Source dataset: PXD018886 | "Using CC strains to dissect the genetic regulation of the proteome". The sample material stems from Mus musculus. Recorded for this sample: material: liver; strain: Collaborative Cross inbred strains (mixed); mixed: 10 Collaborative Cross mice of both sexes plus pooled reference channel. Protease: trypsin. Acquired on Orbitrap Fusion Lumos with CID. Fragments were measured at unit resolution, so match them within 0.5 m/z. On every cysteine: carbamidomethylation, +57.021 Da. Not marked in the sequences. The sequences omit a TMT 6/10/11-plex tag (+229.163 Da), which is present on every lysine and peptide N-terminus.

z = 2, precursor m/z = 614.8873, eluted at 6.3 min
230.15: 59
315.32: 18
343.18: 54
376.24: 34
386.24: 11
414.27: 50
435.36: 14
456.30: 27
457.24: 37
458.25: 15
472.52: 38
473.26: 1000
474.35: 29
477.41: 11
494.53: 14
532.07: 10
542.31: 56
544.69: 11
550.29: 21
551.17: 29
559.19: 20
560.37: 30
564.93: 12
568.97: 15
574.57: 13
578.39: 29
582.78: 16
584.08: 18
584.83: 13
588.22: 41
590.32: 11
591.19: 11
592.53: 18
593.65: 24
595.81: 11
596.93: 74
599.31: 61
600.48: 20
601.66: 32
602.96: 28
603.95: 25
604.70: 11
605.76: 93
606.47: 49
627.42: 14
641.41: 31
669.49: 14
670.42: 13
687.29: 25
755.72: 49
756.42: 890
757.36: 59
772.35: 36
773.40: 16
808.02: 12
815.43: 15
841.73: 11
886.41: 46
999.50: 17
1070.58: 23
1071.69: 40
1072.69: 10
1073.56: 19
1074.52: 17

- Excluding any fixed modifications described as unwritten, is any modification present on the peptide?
  Negative.

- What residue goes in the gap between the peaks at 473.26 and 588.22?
  Subtraction gives 114.96, which matches the residue mass of aspartate (D) (115.03).

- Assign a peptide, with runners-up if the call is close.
  LAQVDPK 99%

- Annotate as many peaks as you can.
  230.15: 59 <unknown>
315.32: 18 <unknown>
343.18: 54 <b1>
376.24: 34 <y1>
386.24: 11 <unknown>
414.27: 50 <b2>
435.36: 14 <unknown>
456.30: 27 <y2-NH3>
457.24: 37 <unknown>
458.25: 15 <unknown>
472.52: 38 <unknown>
473.26: 1000 <y2>
474.35: 29 <y2+i>
477.41: 11 <unknown>
494.53: 14 <unknown>
532.07: 10 <unknown>
542.31: 56 <b3>
544.69: 11 <unknown>
550.29: 21 <unknown>
551.17: 29 <unknown>
559.19: 20 <unknown>
560.37: 30 <unknown>
564.93: 12 <unknown>
568.97: 15 <unknown>
574.57: 13 <unknown>
578.39: 29 <unknown>
582.78: 16 <unknown>
584.08: 18 <unknown>
584.83: 13 <unknown>
588.22: 41 <y3>
590.32: 11 <unknown>
591.19: 11 <unknown>
592.53: 18 <unknown>
593.65: 24 <unknown>
595.81: 11 <unknown>
596.93: 74 <unknown>
599.31: 61 <unknown>
600.48: 20 <unknown>
601.66: 32 <unknown>
602.96: 28 <unknown>
603.95: 25 <unknown>
604.70: 11 <unknown>
605.76: 93 <parent-H2O^2>
606.47: 49 <unknown>
627.42: 14 <unknown>
641.41: 31 <b4>
669.49: 14 <unknown>
670.42: 13 <unknown>
687.29: 25 <y4>
755.72: 49 <unknown>
756.42: 890 <b5>
757.36: 59 <b5+i>
772.35: 36 <unknown>
773.40: 16 <unknown>
808.02: 12 <unknown>
815.43: 15 <unknown>
841.73: 11 <unknown>
886.41: 46 <y6>
999.50: 17 <unknown>
1070.58: 23 <unknown>
1071.69: 40 <unknown>
1072.69: 10 <unknown>
1073.56: 19 <unknown>
1074.52: 17 <unknown>

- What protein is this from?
  START domain-containing protein 10 (Stard10, Q9JMD3), residues 186 to 192.

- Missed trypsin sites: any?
  None.

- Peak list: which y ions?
  y1, y2, y3, y4 and y6.

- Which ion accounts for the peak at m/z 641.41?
  m/z 641.41 = b4; the first 4 residues (LAQV), charge 1+.